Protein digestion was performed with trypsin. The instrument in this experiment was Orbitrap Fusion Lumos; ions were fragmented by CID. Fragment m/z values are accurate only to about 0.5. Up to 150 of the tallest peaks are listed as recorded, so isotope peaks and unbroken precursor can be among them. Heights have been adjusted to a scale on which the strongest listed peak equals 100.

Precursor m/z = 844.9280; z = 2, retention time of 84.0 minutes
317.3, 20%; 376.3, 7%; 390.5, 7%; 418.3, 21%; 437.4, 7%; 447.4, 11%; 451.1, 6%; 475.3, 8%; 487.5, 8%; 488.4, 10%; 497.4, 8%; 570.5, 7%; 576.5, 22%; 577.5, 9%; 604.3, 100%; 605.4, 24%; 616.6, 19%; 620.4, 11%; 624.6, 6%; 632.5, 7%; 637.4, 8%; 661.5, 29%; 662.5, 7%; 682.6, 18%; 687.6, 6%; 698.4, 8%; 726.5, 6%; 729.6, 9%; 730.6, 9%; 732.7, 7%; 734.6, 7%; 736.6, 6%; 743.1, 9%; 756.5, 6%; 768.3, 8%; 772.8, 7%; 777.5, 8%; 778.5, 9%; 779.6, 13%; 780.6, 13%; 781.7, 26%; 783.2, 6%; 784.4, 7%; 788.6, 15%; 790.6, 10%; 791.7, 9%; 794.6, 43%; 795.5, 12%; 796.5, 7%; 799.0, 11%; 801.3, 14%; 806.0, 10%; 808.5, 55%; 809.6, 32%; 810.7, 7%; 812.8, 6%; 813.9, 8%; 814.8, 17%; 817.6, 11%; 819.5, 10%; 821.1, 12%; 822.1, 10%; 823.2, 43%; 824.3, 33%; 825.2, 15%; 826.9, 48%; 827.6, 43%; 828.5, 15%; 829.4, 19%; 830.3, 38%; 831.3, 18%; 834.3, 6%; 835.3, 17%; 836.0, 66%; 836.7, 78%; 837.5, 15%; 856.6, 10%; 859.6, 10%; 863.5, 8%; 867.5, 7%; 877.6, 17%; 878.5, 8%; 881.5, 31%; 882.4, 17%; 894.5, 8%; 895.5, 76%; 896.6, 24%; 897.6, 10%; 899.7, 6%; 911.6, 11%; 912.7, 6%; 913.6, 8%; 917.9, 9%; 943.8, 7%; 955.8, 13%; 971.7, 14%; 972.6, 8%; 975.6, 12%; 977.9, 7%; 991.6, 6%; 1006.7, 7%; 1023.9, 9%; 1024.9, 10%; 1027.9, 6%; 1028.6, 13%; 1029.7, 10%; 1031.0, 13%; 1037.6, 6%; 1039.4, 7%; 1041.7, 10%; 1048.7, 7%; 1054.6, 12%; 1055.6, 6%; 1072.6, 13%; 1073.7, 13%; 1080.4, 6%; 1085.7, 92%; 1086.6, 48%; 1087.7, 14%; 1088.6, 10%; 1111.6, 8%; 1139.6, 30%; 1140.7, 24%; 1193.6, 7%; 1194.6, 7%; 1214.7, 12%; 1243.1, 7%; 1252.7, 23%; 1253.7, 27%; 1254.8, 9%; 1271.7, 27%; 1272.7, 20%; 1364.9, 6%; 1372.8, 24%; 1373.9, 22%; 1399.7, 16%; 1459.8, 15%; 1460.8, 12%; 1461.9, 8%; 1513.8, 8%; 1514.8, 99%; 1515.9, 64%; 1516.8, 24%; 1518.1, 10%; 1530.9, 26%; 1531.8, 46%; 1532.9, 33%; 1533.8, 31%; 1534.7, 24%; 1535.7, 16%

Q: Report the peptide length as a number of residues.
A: The peptide is 13 residues long.

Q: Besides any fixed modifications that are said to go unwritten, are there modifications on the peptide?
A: Yes, modified as follows: a TMT 6/10/11-plex tag on the N-terminus.

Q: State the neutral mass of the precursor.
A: Computed: 1687.841 Da. Method: (m/z − 1.00728) × 2.

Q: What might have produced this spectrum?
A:
1. [TMT6plex]-STGEGFSPFLFDR | secure

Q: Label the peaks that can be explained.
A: b1 (317.3), a2 (390.5), b2 (418.3), y3 (437.4), a3 (447.4), b3 (475.3), b4 (604.3), b4+i (605.4), b5 (661.5), b5+i (662.5), y6-17 (777.5), y6 (794.6), y6+i (795.5), b6 (808.5), b6+i (809.6), precursor-18^2 (836.0), y7-18 (863.5), a7 (867.5), b7-18 (877.6), b7-18+i (878.5), y7 (881.5), y7+i (882.4), b7 (895.5), b7+i (896.6), y8 (1028.6), y8+i (1029.7), y9 (1085.7), y9+i (1086.6), b9 (1139.6), b9+i (1140.7), y10 (1214.7), b10 (1252.7), y11-18 (1253.7), y11-18+i (1254.8), y11 (1271.7), y11+i (1272.7), y12 (1372.8), y12+i (1373.9), b12 (1514.8), b12+i (1515.9)

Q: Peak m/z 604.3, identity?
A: m/z 604.3 is labelled b4, which refers to the first 4 residues (STGE), charge 1+.

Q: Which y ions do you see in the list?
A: y3, y6, y7, y8, y9, y10, y11 and y12.

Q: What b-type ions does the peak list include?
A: b1, b2, b3, b4, b5, b6, b7, b9, b10 and b12.